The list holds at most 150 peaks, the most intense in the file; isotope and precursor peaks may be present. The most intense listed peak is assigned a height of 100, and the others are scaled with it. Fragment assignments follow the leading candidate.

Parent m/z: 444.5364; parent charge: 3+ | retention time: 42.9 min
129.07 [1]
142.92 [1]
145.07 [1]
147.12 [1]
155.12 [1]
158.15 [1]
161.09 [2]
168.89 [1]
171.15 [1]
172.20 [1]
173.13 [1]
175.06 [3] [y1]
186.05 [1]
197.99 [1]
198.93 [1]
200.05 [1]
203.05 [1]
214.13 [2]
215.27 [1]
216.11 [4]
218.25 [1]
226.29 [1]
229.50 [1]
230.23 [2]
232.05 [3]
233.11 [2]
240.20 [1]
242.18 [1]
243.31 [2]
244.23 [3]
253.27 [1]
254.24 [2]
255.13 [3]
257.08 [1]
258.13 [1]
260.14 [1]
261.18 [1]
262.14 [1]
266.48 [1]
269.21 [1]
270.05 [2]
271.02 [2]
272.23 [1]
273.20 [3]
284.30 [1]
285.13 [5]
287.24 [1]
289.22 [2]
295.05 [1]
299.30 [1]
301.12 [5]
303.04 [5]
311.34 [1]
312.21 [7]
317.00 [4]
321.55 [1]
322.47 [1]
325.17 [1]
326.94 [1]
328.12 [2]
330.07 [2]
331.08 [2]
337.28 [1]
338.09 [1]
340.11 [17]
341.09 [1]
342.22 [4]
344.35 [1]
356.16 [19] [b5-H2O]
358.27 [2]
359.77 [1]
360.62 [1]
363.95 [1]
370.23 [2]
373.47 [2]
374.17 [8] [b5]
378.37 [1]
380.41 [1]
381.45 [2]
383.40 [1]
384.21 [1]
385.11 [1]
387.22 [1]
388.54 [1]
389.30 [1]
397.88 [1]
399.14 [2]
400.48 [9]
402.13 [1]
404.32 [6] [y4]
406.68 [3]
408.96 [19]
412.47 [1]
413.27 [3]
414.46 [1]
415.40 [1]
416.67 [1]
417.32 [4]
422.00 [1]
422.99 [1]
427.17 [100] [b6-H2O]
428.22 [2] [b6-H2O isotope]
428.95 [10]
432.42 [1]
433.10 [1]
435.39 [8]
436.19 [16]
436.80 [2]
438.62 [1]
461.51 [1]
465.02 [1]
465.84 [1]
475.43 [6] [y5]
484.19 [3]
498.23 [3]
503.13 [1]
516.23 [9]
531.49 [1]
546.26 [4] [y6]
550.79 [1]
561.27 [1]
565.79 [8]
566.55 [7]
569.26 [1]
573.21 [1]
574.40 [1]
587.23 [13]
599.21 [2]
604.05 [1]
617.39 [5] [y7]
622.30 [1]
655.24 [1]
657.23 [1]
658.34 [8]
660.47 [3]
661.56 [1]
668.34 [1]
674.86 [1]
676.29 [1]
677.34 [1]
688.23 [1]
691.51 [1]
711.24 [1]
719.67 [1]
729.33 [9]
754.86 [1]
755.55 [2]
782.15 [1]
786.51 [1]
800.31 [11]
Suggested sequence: GGDSGAGAAAAAADGGR 99%
PTMs: none | Chemical formula: C50H82N20O23 | Monoisotopic mass: 1330.5862 Da | Error: +0.9 ppm | Matched intensity: 33% | Backbone bonds with an ion: 6 of 16 | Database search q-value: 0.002 | Organism: Trichonephila clavipes | Neutral mass: 1330.587 Da | Stretches of unproven order: G1-G5, A6-A10, D14-G16

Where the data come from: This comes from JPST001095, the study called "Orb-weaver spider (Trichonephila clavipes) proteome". Sample from Trichonephila clavipes. Experimental condition: material: dragline silk. Proteins were proteolysed with trypsin. Run on LTQ Orbitrap. Fragments were measured at unit resolution, so match them within 0.5 m/z.